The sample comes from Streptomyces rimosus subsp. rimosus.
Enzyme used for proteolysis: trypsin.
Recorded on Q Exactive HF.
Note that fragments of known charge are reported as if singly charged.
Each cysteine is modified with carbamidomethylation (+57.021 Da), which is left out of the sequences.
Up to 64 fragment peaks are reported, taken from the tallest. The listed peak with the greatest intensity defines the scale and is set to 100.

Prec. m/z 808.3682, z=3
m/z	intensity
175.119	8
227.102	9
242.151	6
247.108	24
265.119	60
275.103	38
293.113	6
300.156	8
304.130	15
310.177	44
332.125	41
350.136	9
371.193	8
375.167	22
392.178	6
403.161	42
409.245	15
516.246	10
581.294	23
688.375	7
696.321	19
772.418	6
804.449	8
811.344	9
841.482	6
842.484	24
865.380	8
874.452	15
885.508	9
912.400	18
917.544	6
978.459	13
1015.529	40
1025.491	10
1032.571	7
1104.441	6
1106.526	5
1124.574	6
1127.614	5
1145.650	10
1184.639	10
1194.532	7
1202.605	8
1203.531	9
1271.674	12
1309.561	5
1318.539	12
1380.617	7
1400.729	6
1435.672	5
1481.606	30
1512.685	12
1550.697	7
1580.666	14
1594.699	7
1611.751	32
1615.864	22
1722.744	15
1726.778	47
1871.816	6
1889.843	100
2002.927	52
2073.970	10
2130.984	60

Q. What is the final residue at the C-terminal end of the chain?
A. Lysine, symbol K.

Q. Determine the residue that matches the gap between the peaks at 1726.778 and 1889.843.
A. The two peaks differ by 163.065; this matches tyrosine (Y), residue mass 163.063.

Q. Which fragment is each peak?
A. 310.177 = y2, 409.245 = y3, 581.294 = y5, 696.321 = y6, 811.344 = y7, 912.400 = y8, 1512.685 = y13, 1611.751 = y14, 1726.778 = y15, 1889.843 = y16, 2002.927 = y17, 2073.970 = y18, 2130.984 = y19, 293.113 = b2, 350.136 = b3, 1871.816 = y16-H2O, 275.103 = b2-H2O, 332.125 = b3-H2O, 403.161 = b4-H2O, 516.246 = b5-H2O, 1380.617 = b12-H2O, 265.119 = a2, 242.151 = internal GAL

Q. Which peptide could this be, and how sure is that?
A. EYGALYDVSRDELTDDGDVYK
Match confidence: 99%
Other candidates: none found

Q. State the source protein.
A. DUF6895 domain-containing protein (SRIMR7_36805, A0ABY3ZC97), residues 25 to 45.

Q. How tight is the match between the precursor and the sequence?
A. Theory gives m/z 808.3677; the error is then +0.6 ppm.

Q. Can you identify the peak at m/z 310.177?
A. For m/z 310.177, the assignment is y2: the last 2 residues (YK), charge 1+.